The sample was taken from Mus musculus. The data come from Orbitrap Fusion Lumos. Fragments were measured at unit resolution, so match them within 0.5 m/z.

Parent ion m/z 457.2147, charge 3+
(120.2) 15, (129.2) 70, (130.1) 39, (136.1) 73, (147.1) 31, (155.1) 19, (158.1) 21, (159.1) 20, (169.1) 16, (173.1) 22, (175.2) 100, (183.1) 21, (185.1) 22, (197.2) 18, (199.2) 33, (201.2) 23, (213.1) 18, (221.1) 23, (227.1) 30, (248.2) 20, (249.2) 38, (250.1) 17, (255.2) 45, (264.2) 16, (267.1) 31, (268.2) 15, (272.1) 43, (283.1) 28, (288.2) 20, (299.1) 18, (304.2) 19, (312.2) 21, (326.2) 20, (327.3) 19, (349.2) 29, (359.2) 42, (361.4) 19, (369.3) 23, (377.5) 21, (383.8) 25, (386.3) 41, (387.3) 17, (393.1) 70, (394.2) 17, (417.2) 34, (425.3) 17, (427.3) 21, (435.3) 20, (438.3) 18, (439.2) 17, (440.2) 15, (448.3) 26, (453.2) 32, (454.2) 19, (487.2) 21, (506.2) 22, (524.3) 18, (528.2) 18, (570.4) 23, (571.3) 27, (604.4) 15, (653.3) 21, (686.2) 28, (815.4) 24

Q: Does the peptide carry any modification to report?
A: Yes: oxidation on M6.

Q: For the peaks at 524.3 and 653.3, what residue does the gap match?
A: They sit 129.0 apart, and that matches glutamate (E) (residue mass 129.0).

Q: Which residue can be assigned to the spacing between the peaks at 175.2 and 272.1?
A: Observed 96.9, residue mass 97.1, matched to proline (P).

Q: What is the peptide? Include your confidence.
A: EHWAEM(+15.99)LANPR
Match probability: 0.99

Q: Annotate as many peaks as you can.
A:
y1	175.2
y2-NH3	255.2
y2	272.1
y6 2+	359.2
y3	386.3
b2-H2O	249.2
b3	453.2
b2	267.1
b3 2+	227.1
b7-H2O 2+	448.3
y5	570.4
b4-H2O	506.2
b5	653.3
y1-NH3	158.1
imm(W)	159.1
b4	524.3

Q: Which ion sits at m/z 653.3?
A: Identity of m/z 653.3: b5 - the first 5 residues (EHWAE), charge 1+.